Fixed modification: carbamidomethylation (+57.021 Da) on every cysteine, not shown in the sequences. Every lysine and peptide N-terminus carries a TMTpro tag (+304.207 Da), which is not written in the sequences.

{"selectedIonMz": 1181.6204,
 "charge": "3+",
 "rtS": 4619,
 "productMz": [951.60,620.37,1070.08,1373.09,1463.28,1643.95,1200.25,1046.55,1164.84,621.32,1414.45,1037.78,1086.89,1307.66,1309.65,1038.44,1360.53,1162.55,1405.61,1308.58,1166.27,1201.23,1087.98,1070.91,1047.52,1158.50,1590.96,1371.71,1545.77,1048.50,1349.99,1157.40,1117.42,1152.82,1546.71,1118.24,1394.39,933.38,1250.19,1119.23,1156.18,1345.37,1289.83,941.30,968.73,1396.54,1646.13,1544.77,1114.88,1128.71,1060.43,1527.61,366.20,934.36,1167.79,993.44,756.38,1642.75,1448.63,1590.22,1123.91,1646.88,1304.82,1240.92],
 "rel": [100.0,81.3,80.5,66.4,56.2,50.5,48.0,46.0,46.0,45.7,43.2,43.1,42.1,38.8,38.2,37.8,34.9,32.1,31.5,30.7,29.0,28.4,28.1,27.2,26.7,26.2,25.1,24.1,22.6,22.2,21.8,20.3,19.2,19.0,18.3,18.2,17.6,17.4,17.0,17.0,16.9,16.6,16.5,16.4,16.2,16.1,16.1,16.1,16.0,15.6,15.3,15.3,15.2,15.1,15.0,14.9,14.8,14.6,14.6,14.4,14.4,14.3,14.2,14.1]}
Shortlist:
#1 SIDPSEIVPEPKPAS(ph)PGADETQGTK [possible, 55%]
#2 SIDPSEIVPEPKPASPGADET(ph)QGTK [unlikely, 20%]
#3 SIDPSEIVPEPKPASPGADETQGT(ph)K [unlikely, 15%]
The peaks do not settle the modification site.
Organism: Mus musculus; Neutral mass: 3541.839 Da
Ion assignments, taking the likeliest candidate: b3 620.37, b15-H3PO4^2 1070.08, b7 1046.55, y15^2 1086.89, y10 1307.66, y14^2 1038.44, y10 isotope 1308.58, b7 isotope 1047.52, b10 1371.71, y12 1545.77, b6 933.38, y13-H3PO4 1544.77, y24-H3PO4^2 or y12-H2O 1527.61, y13 1642.75

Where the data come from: The specimen is from Mus musculus. Sample details: strain: Collaborative Cross strains (mixed in multiplex); material: kidney; treatment: fasted 6 hours; extract: Fe-NTA phosphopeptide enrichment; multiplexed samples: male and female mice of 58 Collaborative Cross strains plus pooled reference. The protease used was trypsin. Ions fragmented via CID. Fragments were measured at unit resolution, so match them within 0.5 m/z.